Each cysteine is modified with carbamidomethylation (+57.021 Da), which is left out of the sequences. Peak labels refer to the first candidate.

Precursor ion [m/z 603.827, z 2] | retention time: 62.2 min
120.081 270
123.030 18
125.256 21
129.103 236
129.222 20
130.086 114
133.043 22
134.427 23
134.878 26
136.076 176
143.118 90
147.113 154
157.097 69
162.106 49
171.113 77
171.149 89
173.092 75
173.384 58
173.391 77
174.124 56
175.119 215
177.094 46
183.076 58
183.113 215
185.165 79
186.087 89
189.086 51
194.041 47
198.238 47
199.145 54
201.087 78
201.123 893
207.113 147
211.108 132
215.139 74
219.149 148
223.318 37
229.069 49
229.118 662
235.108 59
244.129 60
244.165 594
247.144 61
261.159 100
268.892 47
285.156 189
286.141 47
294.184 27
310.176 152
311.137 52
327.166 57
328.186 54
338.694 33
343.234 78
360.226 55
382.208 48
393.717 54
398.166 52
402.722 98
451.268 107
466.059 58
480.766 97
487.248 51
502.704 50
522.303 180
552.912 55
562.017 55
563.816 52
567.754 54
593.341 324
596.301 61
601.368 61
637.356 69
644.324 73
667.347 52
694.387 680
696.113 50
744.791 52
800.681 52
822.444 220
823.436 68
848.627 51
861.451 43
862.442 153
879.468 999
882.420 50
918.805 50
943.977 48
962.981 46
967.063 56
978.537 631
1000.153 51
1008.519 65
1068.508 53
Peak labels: int(VG-28) = 129.10, immonium Y = 136.08, int(VG) = 157.10, int(VV-28) = 171.15, int(TA) = 173.09, y1 = 175.12, int(GQ) = 186.09, int(VV) = 199.15, a2 = 201.12, int(AY-28) = 207.11, b2-18 = 211.11, b2 = 229.12, int(AY) = 235.11, int(TAA) = 244.13, int(VGQ) = 285.16, b3-18 = 310.18, b3 = 328.19, y6-18^2 = 338.69, y7-18^2 = 402.72, y3 = 451.27, y9-18^2 = 480.77, y4 = 522.30, y5 = 593.34, b6-18 = 596.30, b7-18 = 667.35, y6 = 694.39, y7 = 822.44, y8-18 = 861.45, y8-17 = 862.44, y8 = 879.47, y9 = 978.54
ID: EVVGQTAAYIR
ID confidence: 99%
Modifications: none
Bonds covered: 8 of 10
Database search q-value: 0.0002
Stretches of unproven order: E1-V2, Y9-I10

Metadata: Conditions of this sample: organism: human gut microbiota; material: fecal microbes (stool). The enzyme used for digestion was trypsin. Instrument = Orbitrap Fusion; fragmentation = HCD.